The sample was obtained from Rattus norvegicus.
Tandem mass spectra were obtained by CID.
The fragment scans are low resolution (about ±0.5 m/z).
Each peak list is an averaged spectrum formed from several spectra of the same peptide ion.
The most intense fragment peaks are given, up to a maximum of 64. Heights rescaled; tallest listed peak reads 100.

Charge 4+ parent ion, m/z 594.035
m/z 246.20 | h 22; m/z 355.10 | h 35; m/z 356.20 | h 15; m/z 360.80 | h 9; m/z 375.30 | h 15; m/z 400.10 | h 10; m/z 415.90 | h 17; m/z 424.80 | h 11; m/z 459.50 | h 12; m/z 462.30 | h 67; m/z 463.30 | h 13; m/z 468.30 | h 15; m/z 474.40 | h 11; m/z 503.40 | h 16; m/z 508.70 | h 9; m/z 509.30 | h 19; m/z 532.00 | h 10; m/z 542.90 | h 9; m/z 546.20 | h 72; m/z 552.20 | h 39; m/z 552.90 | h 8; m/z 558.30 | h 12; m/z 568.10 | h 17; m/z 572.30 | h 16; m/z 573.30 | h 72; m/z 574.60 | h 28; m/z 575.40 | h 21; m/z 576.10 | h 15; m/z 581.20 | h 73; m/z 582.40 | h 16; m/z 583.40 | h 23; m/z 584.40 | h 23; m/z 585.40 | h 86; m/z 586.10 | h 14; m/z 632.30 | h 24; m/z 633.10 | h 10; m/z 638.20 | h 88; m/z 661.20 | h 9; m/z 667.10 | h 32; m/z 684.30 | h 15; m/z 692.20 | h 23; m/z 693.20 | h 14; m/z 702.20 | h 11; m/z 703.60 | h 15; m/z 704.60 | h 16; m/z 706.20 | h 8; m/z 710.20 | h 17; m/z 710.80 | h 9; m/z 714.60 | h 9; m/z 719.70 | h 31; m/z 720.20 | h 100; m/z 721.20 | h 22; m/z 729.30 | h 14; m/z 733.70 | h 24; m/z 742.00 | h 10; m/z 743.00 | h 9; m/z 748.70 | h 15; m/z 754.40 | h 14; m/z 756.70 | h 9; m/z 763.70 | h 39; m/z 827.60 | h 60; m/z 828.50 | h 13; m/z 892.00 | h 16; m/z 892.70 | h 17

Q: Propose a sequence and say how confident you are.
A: ATQVGEKPPKDESASQEESEAR
Match confidence: high

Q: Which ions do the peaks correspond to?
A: y2 (246.20), y3 (375.30), y4 (462.30), y4 13C (463.30), b16(3+) (552.20), b18(3+) (638.20), b19(3+) (667.10), b13(2+) (684.30), b14(2+) (719.70), b15(2+) (763.70), b16(2+) (827.60), b17(2+) (892.00)

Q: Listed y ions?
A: y2, y3 and y4.

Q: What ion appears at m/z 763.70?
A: The m/z 763.70 peak is b15(2+), meaning the first 15 residues (ATQVGEKPPKDESAS), charge 2+.

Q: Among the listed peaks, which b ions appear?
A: b13, b14, b15, b16, b17, b18 and b19.